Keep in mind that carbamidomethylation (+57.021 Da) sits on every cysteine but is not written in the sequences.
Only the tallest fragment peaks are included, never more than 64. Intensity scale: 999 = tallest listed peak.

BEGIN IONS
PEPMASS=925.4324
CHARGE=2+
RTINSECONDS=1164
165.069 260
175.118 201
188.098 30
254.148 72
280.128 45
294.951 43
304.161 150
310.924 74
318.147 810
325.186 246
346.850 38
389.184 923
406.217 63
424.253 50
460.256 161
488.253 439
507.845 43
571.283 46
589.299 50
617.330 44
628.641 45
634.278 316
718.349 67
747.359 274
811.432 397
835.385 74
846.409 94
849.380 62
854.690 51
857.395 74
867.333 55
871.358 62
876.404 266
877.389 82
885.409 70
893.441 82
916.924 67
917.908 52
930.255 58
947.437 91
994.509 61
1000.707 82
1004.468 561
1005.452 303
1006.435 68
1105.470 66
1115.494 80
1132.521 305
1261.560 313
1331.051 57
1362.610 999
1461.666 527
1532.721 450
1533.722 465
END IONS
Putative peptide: [+42.0106]-M[+15.9949]KAVTEQGAELSNEER
Match confidence: very high, 99%
Elemental formula: C74H124N22O31S
Explained intensity: 77%
Bond coverage: 12 of 15
Taxon: Homo sapiens
Measured neutral mass: 1848.850 Da
Ion assignments:
* 1362.61 = y(12)
* 389.18 = b(3)
* 318.15 = b(2)
* 1004.47 = y(9)
* 1461.67 = y(13)
* 1533.72 = y(14) 13C
* 1532.72 = y(14)
* 488.25 = b(4)
* 634.28 = y(5)
* 1261.56 = y(11)
* 1132.52 = y(10)
* 747.36 = y(6)
* 876.40 = y(7)
* 325.19 = b(3)-CH4SO
* 175.12 = y(1)
* 460.26 = a(4)
* 304.16 = y(2)
* 846.41 = b(7)
* 947.44 = y(8)
* 1115.49 = y(10)-NH3
* 254.15 = b(2)-CH4SO
* 885.41 = b(8)-H2O
* 916.92 = prec-NH3^2+
* 718.35 = b(6)
* 589.30 = b(5)
* 424.25 = b(4)-CH4SO
* 571.28 = b(5)-H2O

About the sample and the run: Sample: Homo sapiens. Experimental condition: run type: fraction series; strain: Jurkat; material: cell lysate; extract: ubiquitinated peptides (COFRADIC enrichment); method: Q Exactive. Frag. method: HCD.